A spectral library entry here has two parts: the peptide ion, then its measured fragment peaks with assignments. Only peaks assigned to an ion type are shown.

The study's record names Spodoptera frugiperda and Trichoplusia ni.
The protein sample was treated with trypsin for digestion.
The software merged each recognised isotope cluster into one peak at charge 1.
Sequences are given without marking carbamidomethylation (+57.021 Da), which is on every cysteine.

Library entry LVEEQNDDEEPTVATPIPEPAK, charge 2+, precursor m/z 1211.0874
185.16 (rel. int. 10) (a2)
213.16 (rel. int. 13) (b2)
315.20 (rel. int. 47) (y3)
471.25 (rel. int. 4) (b4)
541.30 (rel. int. 89) (y5)
751.44 (rel. int. 53) (y7)
852.48 (rel. int. 26) (y8)
923.52 (rel. int. 31) (y9)
1220.69 (rel. int. 100) (y12)
1349.73 (rel. int. 18) (y13)
1478.78 (rel. int. 4) (y14)
1708.83 (rel. int. 8) (y16)
1822.89 (rel. int. 8) (y17)
Confidence: 99%

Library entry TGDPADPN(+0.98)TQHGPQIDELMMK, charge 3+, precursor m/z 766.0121
129.10 (rel. int. 5) (y1-H2O)
131.08 (rel. int. 2) (a2)
141.10 (rel. int. 6) (int PA-CO)
147.11 (rel. int. 6) (y1)
159.08 (rel. int. 9) (b2)
169.10 (rel. int. 8) (int PA)
185.09 (rel. int. 2) (int DP-CO)
213.09 (rel. int. 4) (int DP)
274.10 (rel. int. 12) (b3)
278.15 (rel. int. 9) (y2)
284.12 (rel. int. 33) (int DPA)
371.16 (rel. int. 2) (b4)
399.15 (rel. int. 6) (int DPAD)
409.19 (rel. int. 7) (y3)
424.18 (rel. int. 2) (b5-H2O)
442.20 (rel. int. 6) (b5)
557.22 (rel. int. 6) (b6)
579.25 (rel. int. 7) (int PN(+0.98)TQH)
651.32 (rel. int. 4) (y5)
919.41 (rel. int. 2) (y16-NH3^2+)
1089.49 (rel. int. 6) (y20-NH3^2+)
1104.54 (rel. int. 11) (y9)
1161.57 (rel. int. 19) (y10)
1298.62 (rel. int. 9) (y11)
1527.73 (rel. int. 15) (y13)
1642.75 (rel. int. 10) (y14)
1721.80 (rel. int. 12) (y15-H2O)
1739.81 (rel. int. 100) (y15)
1854.84 (rel. int. 9) (y16)
2022.93 (rel. int. 20) (y18)
Confidence: 98%

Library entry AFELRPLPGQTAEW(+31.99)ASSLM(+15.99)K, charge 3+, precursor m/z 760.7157
120.08 (rel. int. 23) (imm F)
191.12 (rel. int. 35) (a2)
219.11 (rel. int. 20) (b2)
230.15 (rel. int. 6) (y2-CH4SO)
283.14 (rel. int. 18) (int PGQ)
294.15 (rel. int. 20) (y2)
494.27 (rel. int. 14) (y4)
581.30 (rel. int. 19) (y5)
588.34 (rel. int. 7) (y6-CH4SO)
617.34 (rel. int. 27) (b5)
652.33 (rel. int. 15) (y6)
799.49 (rel. int. 35) (a7)
806.41 (rel. int. 5) (b14-NH3^2+)
827.48 (rel. int. 100) (b7)
870.41 (rel. int. 14) (y7)
935.45 (rel. int. 24) (y8-CH4SO)
981.55 (rel. int. 29) (b9)
999.46 (rel. int. 31) (y8)
1006.48 (rel. int. 23) (y9-CH4SO)
1070.48 (rel. int. 22) (y9)
1107.53 (rel. int. 5) (y10-CH4SO)
1109.61 (rel. int. 32) (b10)
1171.52 (rel. int. 7) (y10)
Confidence: 90%